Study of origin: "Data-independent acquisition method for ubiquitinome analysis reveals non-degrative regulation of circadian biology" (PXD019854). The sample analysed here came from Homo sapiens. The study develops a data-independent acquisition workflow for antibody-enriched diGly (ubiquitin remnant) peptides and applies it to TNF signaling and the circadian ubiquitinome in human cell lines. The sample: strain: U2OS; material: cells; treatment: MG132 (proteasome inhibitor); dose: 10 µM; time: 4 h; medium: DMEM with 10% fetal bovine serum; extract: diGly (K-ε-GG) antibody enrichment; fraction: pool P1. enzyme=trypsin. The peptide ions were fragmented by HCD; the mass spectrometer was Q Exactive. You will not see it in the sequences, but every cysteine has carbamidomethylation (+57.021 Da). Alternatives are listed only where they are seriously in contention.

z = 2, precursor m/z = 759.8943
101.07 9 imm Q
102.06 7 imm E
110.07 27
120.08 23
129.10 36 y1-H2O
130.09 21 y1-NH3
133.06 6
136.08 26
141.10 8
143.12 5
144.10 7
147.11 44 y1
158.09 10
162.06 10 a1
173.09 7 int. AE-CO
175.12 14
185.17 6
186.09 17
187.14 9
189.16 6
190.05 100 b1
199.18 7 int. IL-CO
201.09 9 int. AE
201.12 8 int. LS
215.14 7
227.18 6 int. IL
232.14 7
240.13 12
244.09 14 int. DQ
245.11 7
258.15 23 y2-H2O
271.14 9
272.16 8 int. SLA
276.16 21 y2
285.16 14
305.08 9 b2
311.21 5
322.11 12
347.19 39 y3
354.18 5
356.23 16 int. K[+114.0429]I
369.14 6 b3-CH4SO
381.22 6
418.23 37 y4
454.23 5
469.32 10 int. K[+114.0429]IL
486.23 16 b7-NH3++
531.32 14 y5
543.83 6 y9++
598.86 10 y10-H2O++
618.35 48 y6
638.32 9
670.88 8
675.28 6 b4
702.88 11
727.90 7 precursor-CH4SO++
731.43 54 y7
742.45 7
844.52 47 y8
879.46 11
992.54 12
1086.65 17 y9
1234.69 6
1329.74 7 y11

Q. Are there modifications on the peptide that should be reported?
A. Modified: yes (acetylation on the N-terminus, oxidation on M1 and a diglycine remnant of ubiquitin on K4).

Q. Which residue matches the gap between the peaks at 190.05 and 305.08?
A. Observed difference: 115.03. Matching residue: aspartate (D). Residue mass: 115.03.

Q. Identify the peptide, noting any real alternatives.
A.
1. [+42.0106]-M[+15.9949]DQK[+114.0429]ILSLAAEK (confidence 0.99)

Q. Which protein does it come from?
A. Fanconi anemia group I protein (FANCI, Q9NVI1), residues 1 to 12.

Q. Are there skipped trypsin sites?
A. None were missed.